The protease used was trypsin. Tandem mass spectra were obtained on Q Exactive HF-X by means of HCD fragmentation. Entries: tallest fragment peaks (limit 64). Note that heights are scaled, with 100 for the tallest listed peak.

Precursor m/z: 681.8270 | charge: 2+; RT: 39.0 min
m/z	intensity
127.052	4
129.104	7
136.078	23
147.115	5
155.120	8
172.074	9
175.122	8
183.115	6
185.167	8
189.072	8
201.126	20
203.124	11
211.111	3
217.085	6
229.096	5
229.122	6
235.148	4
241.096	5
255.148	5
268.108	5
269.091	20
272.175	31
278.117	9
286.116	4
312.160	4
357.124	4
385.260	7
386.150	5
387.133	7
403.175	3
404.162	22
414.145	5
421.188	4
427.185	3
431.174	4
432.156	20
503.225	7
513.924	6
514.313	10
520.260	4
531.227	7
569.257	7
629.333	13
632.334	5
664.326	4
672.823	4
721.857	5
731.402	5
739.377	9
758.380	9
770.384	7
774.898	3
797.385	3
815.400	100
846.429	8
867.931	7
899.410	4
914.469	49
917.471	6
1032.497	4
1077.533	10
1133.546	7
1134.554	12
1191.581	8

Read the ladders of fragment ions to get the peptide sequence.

Precursor (2+) at m/z 681.8270: neutral mass 1361.639 Da.

y series, C-terminal residue first, counted from water plus a proton (19.018):
y1 175.122: +156.104 = R
y2 272.175: +97.053 = P
y3 385.260: +113.085 = L/I
y5 629.333: +244.073 = a gap that could be D + E, or M(+15.99) + P
y6 758.380: +129.047 = E
y7 815.400: +57.020 = G
y8 914.469: +99.069 = V
y9 1077.533: +163.064 = Y
y10 1134.554: +57.021 = G
y11 1191.581: +57.027 = G
Beyond the last y ion, up to the whole peptide (MH+): 171.07 = a gap that could be G + N

b series read N-terminus first; origin at a proton (1.007):
b2 172.074: +171.067 = a gap that could be G + N
b3 229.096: +57.022 = G
b4 286.116: +57.020 = G

That gives [171.067]GGYVGE[244.073]LPR; these steps do not settle the rest. Mass does not tell L from I, so L stands for either.

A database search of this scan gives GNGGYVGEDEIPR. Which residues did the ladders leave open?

- GN: calculated 171.064, observed 171.067
- DE: calculated 244.070, observed 244.073
The whole peptide comes to 1361.621 Da, against 1361.639 measured.

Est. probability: 98%
Peak annotations: y7 = 815.400, y8 = 914.469, y2 = 272.175, imm(Y) = 136.078, b5-NH3 = 432.156, b4-NH3 = 269.091, y5 = 629.333, y10 = 1134.554, y9 = 1077.533, y6 = 758.380, b2 = 172.074, internal-GGY = 278.117, y1 = 175.122, y11 = 1191.581, y3 = 385.260, b6-NH3 = 531.227, b4-H2O = 268.108, b3 = 229.096, y2-NH3 = 255.148, b4 = 286.116, b5-H2O = 431.174, precursor-H2O 2+ = 672.823, y7-H2O = 797.385